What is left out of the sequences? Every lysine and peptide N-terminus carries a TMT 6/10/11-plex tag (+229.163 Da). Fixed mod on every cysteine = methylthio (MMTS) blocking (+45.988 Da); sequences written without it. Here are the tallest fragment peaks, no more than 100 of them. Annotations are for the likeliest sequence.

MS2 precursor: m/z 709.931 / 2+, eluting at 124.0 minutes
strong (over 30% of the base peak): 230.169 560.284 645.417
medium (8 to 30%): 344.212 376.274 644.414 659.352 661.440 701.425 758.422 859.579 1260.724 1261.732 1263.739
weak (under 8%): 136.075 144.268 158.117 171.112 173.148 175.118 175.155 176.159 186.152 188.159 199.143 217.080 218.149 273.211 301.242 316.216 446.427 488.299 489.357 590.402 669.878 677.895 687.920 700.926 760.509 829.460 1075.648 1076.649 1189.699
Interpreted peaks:
ion	m/z
y1 +K	376.274
y2 +L	489.357
y3 +T	590.402
y4 +A	661.440
y5 +V	760.509
y6 +V	859.579
y8 +TD	1075.648
b1 +N	344.212
b3 +TD	560.284
b4 +V	659.352
b5 +V	758.422
b6 +A	829.460
y4-NH3	644.414
a1	316.216
p-H2O++	700.926
p-NH3++	701.425
int(VA)	171.112
int(VV)	199.143
int(TD)	217.080
intact tag	230.169
y8 isotope	1076.649
Top candidate: NTDVVATLK, probability 99%
Mods: only the fixed ones
Calculated monoisotopic mass: 1417.8546 Da
Share of listed intensity explained: 59%
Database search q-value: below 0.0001
Observed mass: 1417.847 Da
Stretches of unproven order: T2-D3

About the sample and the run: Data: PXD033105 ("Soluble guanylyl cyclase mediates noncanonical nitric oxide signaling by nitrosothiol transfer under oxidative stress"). The study's record names Mus musculus and Rattus norvegicus. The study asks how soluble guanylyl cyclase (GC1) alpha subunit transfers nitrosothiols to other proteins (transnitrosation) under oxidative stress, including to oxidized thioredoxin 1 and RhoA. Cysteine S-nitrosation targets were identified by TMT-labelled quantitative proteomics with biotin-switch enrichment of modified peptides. Enzymatic digestion was performed using trypsin. The mass spectrometer used for acquisition was Q Exactive HF.